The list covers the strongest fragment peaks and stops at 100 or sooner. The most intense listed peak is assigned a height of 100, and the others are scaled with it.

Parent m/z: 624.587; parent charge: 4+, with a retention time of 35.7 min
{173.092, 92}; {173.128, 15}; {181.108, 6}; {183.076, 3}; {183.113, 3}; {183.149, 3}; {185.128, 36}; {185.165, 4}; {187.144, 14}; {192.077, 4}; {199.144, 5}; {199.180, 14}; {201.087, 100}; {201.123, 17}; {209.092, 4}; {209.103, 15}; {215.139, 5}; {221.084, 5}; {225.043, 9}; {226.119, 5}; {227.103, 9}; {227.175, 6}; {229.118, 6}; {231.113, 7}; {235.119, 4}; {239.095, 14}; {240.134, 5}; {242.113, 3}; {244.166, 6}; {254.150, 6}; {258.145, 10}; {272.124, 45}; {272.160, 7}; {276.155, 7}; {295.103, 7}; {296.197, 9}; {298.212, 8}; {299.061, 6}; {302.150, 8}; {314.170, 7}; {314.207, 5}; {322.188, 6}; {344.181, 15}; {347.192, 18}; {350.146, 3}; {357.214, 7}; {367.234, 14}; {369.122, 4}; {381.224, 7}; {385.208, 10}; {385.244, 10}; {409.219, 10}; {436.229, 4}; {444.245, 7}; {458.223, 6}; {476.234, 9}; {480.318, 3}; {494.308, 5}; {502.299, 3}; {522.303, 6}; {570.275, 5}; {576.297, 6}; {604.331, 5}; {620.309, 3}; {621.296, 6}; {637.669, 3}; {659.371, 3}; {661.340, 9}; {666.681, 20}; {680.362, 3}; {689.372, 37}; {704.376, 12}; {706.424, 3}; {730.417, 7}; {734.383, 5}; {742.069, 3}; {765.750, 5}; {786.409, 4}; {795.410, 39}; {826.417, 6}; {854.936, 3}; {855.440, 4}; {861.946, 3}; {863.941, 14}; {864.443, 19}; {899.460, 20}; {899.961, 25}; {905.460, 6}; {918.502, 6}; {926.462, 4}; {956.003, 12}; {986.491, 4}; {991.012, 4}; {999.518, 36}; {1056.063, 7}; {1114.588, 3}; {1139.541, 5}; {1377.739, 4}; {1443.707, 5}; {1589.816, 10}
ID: AEALISIAHPDFRDELIKEAEK (0.99)
Chemical formula: C111H179N29O36
Calculated monoisotopic mass: 2494.3068 Da
Intensity explained: 74%
Cleavages seen: 13 of 21
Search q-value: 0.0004
Precursor neutral mass: 2494.319 Da
Order not fixed by the main ion series: A1-E2, P10-D11, F12-I17, E21-K22
Assigned peaks: a2 (173.09); int. IS-CO (173.13); int. AH-CO (181.11); b2-H2O (183.08); int. IS-H2O (183.11); int. AL (185.13); int. LI-CO (199.18); b2 (201.09); int. IS (201.12); int. AH (209.10); int. LI (227.18); int. HP (235.12); int. SIA-H2O (254.15); y2-H2O (258.15); b3 (272.12); int. SIA (272.16); y2 (276.16); int. LIS-H2O (296.20); int. ALI (298.21); int. EAL (314.17); int. LIS (314.21); int. IAH (322.19); y3 (347.19); int. HPD (350.15); a4 (357.21); b4 (385.21); int. ALIS (385.24); int. SIAH (409.22); y4-H2O (458.22); y4 (476.23); y14+++ (576.30); y5 (604.33); y16+++ (637.67); y17+++ (666.68); y11-H2O++ (680.36); y11++ (689.37); y18+++ (704.38); y19+++ (742.07); y20+++ (765.75); y13-H2O++ (786.41); y13++ (795.41); y14-H2O++ (854.94); y14-H2O++ iso1 (855.44); y14++ (863.94); y14++ iso1 (864.44); y15++ (899.46); y15++ iso1 (899.96); y16++ (956.00); y17-NH3++ (991.01); y17++ (999.52); y18++ (1056.06); y11 (1377.74); y13 (1589.82)

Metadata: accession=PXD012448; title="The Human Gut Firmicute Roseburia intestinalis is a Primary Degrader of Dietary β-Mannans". Species sampled: Roseburia intestinalis L1-82. Recorded for this sample: strain: L1-82; genome: PRJNA30005; medium: YCFA with 0.5% acetylated galactoglucomannan; time: mid-exponential phase. The peptides come from proteins digested with trypsin. Instrument used: Q Exactive. Fragmentation used: HCD.